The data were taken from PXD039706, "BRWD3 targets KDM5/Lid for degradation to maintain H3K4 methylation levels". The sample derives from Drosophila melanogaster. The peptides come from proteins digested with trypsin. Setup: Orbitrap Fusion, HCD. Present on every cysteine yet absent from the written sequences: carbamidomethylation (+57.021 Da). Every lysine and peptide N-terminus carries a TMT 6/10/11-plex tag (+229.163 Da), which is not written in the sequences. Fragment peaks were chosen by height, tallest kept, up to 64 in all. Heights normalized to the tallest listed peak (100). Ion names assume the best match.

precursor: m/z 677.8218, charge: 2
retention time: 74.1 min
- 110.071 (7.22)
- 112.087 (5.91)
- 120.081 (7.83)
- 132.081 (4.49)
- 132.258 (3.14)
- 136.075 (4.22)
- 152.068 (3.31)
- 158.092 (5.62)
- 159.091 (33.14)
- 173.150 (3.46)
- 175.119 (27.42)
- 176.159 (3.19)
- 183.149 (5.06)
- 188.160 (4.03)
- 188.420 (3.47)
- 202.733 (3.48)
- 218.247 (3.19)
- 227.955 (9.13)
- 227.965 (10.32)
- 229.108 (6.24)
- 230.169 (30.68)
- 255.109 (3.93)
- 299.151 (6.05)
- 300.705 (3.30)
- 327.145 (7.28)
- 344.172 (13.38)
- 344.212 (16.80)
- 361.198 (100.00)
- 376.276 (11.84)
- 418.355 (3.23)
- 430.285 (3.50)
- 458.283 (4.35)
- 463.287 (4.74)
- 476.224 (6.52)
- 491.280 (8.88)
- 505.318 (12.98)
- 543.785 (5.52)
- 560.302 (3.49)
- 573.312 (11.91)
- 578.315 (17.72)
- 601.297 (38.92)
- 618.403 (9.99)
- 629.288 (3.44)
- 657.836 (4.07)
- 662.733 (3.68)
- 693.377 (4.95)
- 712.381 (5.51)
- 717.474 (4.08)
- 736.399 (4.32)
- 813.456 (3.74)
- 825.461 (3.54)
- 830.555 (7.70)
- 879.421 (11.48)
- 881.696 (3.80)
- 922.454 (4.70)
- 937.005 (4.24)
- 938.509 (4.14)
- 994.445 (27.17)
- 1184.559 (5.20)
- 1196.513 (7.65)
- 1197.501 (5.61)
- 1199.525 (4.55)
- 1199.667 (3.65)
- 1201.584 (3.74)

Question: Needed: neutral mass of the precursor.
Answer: The expression (m/z − 1.00728) × 2 evaluates to 1353.629 Da.

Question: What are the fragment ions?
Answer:
m/z 175.119: y1 +R
m/z 361.198: y2 +W
m/z 476.224: y3 +D
m/z 344.212: b1 +N
m/z 491.280: b2 +F
m/z 578.315: b3 +S
m/z 879.421: b5 +WD
m/z 994.445: b6 +D
m/z 158.092: y1-NH3
m/z 344.172: y2-NH3
m/z 560.302: b3-H2O
m/z 463.287: a2
m/z 112.087: imm. R-NH3
m/z 120.081: imm. F
m/z 159.091: imm. W
m/z 230.169: whole tag

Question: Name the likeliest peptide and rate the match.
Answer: NFSWDDWR, probability 99%

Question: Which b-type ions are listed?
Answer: b1, b2, b3, b5 and b6.